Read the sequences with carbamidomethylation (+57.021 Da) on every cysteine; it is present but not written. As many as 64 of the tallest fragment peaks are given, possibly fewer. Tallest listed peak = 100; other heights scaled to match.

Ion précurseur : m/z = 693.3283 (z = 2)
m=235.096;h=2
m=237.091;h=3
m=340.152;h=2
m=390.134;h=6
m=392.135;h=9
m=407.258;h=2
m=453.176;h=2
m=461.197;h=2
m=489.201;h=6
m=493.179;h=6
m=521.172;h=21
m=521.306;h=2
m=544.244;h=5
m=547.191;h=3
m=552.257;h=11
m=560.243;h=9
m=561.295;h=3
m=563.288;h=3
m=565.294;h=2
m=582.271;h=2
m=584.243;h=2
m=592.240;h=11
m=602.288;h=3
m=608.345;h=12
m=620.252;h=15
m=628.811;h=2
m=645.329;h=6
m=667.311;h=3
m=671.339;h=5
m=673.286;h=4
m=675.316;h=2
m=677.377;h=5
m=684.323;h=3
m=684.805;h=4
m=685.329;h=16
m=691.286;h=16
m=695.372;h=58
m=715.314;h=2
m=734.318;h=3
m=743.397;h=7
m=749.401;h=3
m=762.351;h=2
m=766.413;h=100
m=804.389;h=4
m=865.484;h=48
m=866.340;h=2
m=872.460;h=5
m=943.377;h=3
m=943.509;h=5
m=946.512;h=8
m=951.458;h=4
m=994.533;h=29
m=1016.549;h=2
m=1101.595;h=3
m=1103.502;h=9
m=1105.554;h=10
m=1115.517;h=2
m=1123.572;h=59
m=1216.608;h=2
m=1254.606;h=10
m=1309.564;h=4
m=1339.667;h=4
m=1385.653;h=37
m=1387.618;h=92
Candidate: MMEEVASSGGFLK
Confidence: 99%
Chemical formula: C59H96N14O20S2; Calculated monoisotopic mass: 1384.6367 Da; Error: +3.9 ppm; Explained intensity: 64%; Precursor neutral mass: 1384.642 Da; Stretches of unproven order: F11-K13
Fragment matches:
m=235.096;h=2 "a2"
m=237.091;h=3 "n/a"
m=340.152;h=2 "n/a"
m=390.134;h=6 "int(MEE)"
m=392.135;h=9 "b3"
m=407.258;h=2 "y3"
m=453.176;h=2 "n/a"
m=461.197;h=2 "n/a"
m=489.201;h=6 "int(MEEV)"
m=493.179;h=6 "a4"
m=521.172;h=21 "b4"
m=521.306;h=2 "y5"
m=544.244;h=5 "n/a"
m=547.191;h=3 "n/a"
m=552.257;h=11 "n/a"
m=560.243;h=9 "n/a"
m=561.295;h=3 "n/a"
m=563.288;h=3 "n/a"
m=565.294;h=2 "n/a"
m=582.271;h=2 "n/a"
m=584.243;h=2 "n/a"
m=592.240;h=11 "n/a"
m=602.288;h=3 "n/a"
m=608.345;h=12 "y6"
m=620.252;h=15 "b5"
m=628.811;h=2 "n/a"
m=645.329;h=6 "n/a"
m=667.311;h=3 "n/a"
m=671.339;h=5 "n/a"
m=673.286;h=4 "b6-H2O"
m=675.316;h=2 "n/a"
m=677.377;h=5 "y7-H2O"
m=684.323;h=3 "prec-H2O^2"
m=684.805;h=4 "prec-NH3^2"
m=685.329;h=16 "n/a"
m=691.286;h=16 "b6"
m=695.372;h=58 "y7"
m=715.314;h=2 "n/a"
m=734.318;h=3 "n/a"
m=743.397;h=7 "n/a"
m=749.401;h=3 "y8-NH3"
m=762.351;h=2 "n/a"
m=766.413;h=100 "y8"
m=804.389;h=4 "n/a"
m=865.484;h=48 "y9"
m=866.340;h=2 "n/a"
m=872.460;h=5 "n/a"
m=943.377;h=3 "n/a"
m=943.509;h=5 "n/a"
m=946.512;h=8 "n/a"
m=951.458;h=4 "n/a"
m=994.533;h=29 "y10"
m=1016.549;h=2 "n/a"
m=1101.595;h=3 "n/a"
m=1103.502;h=9 "n/a"
m=1105.554;h=10 "y11-H2O"
m=1115.517;h=2 "n/a"
m=1123.572;h=59 "y11"
m=1216.608;h=2 "n/a"
m=1254.606;h=10 "y12"
m=1309.564;h=4 "n/a"
m=1339.667;h=4 "n/a"
m=1385.653;h=37 "prec"
m=1387.618;h=92 "n/a"

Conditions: The sample was obtained from Phytophthora nicotianae. The sample: material: zoospore flagella membrane fraction; time: zoospore stage; medium: V8 liquid medium, then 2% water agar for 7 days, zoospores released in water; extract: membrane-enriched (Mem-PER), SDS-PAGE gel band in-gel tryptic digest. Proteins were subjected to digestion with trypsin. The instrument was timsTOF Pro.